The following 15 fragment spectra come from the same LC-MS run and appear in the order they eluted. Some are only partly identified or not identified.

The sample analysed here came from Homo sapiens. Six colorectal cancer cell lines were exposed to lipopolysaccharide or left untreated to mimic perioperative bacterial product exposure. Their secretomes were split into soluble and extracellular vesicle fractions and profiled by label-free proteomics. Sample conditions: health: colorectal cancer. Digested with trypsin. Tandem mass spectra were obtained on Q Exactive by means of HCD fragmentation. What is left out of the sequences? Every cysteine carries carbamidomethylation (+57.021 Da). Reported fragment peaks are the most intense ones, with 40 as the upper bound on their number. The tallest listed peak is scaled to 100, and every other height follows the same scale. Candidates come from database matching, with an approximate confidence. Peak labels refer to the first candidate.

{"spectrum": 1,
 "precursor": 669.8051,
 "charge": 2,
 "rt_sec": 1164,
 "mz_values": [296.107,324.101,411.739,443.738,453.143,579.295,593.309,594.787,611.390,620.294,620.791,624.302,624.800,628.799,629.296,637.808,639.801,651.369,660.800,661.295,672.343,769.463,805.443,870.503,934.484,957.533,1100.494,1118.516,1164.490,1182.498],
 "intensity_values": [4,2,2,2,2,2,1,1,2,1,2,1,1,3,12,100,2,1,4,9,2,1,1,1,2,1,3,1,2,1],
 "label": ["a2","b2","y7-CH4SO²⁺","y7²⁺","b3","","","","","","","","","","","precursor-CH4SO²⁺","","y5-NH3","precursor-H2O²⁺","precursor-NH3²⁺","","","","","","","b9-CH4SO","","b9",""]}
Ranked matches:
  CYEM[Oxidation]ASHLRR, probable

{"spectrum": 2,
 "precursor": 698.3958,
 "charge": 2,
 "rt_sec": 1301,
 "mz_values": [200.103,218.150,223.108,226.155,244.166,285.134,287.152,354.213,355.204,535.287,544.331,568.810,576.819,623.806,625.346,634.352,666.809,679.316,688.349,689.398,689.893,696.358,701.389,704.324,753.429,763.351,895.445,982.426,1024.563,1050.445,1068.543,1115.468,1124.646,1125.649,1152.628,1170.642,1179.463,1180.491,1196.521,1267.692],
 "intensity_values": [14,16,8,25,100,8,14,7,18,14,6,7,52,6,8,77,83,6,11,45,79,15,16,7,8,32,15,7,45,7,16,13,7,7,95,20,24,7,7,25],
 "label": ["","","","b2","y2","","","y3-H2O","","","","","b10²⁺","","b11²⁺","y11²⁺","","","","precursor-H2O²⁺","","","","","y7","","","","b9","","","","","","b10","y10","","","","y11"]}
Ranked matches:
  KPFNRPQGVQPK, secure

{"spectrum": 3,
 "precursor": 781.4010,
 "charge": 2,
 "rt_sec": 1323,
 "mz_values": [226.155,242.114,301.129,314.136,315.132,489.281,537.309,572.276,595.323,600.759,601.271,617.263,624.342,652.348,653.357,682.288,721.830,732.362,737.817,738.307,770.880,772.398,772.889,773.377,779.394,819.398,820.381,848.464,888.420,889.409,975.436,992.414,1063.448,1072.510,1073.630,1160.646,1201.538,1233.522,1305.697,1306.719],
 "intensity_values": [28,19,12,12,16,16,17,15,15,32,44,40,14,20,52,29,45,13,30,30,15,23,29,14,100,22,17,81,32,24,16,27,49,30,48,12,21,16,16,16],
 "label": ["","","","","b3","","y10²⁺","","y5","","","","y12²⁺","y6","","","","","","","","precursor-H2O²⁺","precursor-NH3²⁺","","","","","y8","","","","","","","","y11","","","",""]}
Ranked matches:
  ANESSPKPVGPPPER, probable

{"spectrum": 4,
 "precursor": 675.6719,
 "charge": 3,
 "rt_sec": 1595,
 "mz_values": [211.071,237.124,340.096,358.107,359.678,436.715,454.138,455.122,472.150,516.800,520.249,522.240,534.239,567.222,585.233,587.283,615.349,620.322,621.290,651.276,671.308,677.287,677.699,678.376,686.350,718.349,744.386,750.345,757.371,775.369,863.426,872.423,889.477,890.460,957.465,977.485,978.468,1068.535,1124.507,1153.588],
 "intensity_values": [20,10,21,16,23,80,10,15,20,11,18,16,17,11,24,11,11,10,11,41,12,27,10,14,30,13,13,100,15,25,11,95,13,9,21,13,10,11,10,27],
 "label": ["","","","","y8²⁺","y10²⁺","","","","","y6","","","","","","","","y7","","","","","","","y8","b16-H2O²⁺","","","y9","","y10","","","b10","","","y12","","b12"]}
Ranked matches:
  EKGAASNVAEPVPGPTGGSSGR, probable

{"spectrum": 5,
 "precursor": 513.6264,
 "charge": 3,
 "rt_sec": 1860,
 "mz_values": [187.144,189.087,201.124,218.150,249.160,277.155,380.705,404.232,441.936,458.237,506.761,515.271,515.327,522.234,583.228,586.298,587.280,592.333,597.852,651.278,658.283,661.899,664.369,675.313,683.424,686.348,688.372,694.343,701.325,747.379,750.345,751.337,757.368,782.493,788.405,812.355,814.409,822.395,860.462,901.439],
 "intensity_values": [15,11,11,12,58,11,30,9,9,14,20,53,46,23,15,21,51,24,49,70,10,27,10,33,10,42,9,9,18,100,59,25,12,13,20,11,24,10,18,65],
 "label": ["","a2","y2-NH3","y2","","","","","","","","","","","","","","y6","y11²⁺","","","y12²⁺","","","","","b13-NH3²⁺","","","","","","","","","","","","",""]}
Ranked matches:
  SEKHRLPVSLSSAK, probable
Probable co-eluting peptide: VKEGM[Oxidation]NIVEAM[Oxidation]ER (3+), giving y4 522.234, y5 651.278, b6 675.313, y6 750.345

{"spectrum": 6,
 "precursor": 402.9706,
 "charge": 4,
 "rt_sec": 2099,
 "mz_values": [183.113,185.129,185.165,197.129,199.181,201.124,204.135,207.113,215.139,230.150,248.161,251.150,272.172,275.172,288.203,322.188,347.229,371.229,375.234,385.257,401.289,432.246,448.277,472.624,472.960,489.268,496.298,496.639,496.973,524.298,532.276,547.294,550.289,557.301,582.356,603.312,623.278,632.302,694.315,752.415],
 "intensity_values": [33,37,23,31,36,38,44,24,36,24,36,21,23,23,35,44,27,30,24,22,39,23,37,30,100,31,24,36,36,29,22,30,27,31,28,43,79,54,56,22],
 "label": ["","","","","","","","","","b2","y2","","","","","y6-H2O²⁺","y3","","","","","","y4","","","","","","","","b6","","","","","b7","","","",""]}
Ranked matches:
  TKSTGGAPTFNVTVTK, probable

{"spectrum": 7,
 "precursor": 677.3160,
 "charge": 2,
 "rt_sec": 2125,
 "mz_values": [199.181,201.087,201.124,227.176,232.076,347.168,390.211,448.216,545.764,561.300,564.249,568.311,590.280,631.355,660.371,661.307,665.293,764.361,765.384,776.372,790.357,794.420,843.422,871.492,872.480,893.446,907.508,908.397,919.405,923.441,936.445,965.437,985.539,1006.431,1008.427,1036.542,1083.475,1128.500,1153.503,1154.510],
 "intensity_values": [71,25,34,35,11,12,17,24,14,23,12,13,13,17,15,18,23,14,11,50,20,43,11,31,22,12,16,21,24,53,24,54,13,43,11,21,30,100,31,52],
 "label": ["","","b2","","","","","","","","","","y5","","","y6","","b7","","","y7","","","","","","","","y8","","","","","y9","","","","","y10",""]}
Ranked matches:
  SLFSEEAANEEK, secure

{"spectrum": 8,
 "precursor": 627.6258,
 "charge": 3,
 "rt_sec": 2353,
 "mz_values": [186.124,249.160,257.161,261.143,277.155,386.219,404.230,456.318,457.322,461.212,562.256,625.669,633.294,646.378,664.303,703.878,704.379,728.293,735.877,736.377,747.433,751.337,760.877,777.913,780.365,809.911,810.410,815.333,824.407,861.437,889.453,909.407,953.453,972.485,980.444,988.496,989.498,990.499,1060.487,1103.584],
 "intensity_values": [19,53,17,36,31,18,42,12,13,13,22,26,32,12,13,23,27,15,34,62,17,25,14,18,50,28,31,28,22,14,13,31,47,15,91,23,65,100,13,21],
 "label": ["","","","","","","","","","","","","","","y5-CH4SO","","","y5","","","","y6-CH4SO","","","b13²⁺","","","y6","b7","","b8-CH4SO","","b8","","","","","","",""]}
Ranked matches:
  [Acetyl]-M[Oxidation]NRPAPVEISYENM[Oxidation]R, probable

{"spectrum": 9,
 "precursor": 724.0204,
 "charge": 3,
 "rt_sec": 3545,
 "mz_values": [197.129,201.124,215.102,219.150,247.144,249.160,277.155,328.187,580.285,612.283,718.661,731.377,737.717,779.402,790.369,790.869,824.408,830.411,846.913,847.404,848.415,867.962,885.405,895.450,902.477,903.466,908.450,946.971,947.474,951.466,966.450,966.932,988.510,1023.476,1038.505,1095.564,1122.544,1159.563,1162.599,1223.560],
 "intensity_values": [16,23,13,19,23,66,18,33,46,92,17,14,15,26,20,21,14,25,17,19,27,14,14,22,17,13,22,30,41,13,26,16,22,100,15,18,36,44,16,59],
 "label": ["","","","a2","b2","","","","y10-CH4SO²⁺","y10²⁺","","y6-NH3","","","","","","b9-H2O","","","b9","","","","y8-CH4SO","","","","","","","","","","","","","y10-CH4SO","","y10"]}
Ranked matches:
  VFVGATDSAVPCAM[Oxidation]M[Oxidation]LELAR, uncertain

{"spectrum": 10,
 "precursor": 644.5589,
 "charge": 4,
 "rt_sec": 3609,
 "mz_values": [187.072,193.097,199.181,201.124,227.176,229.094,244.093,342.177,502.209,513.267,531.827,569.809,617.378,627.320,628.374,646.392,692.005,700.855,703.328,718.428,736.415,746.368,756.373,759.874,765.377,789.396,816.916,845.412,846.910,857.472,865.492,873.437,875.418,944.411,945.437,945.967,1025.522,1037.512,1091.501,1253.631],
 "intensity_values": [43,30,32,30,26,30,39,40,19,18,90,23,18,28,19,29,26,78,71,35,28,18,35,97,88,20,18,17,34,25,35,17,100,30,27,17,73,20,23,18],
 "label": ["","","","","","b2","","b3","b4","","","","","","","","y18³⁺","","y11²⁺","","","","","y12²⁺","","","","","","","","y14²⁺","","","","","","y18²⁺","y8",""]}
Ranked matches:
  NNLCPSGSNIISNLFKEDCHQK, probable

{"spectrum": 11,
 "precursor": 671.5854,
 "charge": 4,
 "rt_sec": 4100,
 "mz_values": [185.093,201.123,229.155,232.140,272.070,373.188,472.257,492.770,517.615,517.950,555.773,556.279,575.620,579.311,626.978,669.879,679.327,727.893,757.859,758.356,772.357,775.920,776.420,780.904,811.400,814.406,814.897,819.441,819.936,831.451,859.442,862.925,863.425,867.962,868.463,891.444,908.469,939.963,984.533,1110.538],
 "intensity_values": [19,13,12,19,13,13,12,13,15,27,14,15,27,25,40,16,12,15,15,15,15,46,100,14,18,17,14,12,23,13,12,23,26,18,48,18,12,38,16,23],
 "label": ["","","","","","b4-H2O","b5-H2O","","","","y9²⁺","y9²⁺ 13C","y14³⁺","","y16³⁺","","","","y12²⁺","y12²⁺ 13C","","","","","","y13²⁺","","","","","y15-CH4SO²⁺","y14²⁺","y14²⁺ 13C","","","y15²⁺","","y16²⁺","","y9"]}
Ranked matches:
  AAFTVSLDPGPLEQFPHSM[Oxidation]EPQLR, probable

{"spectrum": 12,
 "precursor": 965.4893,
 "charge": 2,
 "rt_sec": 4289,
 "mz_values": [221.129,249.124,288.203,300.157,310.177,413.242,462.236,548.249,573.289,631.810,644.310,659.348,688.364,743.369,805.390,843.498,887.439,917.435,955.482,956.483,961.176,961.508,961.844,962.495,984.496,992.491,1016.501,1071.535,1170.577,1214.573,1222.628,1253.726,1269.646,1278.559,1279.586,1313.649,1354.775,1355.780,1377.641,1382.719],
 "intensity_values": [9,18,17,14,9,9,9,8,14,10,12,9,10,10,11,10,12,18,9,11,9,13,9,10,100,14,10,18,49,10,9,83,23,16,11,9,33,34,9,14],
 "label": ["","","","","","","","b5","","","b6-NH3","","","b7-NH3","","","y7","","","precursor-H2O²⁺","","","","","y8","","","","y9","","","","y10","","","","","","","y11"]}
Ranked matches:
  TNANFLVWPPCVEVQR, probable

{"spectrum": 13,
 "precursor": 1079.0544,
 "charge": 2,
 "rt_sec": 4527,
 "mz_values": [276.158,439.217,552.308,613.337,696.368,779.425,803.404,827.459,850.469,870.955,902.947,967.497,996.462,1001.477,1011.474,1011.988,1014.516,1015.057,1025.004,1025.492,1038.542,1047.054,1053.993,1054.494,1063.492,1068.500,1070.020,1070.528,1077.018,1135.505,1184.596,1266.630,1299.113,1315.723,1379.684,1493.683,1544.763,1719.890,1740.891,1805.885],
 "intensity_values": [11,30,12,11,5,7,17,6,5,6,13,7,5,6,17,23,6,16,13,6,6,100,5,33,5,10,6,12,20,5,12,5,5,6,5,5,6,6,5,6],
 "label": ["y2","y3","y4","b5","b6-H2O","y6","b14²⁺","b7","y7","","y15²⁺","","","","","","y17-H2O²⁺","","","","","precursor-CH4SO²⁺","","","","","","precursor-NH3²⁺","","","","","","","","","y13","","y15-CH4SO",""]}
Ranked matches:
  [Gln->pyro-Glu]-QIKPYTLM[Oxidation]SM[Oxidation]VANLLYEK, probable

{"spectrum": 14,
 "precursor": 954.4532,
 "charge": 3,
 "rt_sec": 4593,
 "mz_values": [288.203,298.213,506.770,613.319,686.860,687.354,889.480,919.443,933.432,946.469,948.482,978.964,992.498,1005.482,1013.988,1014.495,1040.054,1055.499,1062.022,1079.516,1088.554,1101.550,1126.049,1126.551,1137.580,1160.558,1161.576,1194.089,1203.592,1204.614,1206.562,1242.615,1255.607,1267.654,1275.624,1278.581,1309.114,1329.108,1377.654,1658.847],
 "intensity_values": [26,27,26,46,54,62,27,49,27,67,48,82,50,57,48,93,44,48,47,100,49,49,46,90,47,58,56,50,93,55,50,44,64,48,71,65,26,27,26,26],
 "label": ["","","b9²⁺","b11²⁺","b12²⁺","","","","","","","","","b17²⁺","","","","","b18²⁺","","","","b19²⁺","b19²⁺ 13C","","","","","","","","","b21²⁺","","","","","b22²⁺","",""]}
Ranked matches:
  RRDTAQQGVVNFPYDDFIQCVM[Oxidation]SV, probable

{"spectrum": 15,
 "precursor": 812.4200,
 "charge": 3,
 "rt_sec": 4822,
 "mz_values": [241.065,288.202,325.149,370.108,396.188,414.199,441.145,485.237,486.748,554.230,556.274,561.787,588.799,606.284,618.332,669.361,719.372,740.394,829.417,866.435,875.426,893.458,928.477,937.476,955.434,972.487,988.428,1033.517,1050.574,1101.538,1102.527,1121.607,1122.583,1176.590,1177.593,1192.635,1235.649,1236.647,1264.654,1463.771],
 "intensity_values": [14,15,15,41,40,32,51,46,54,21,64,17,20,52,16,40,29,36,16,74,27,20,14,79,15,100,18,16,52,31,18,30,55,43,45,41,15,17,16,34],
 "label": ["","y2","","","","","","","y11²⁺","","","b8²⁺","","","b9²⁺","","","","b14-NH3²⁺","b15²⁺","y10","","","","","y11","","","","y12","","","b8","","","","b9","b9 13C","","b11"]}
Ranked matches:
  LWYRDFLQLVEPGGGGSANSLR, probable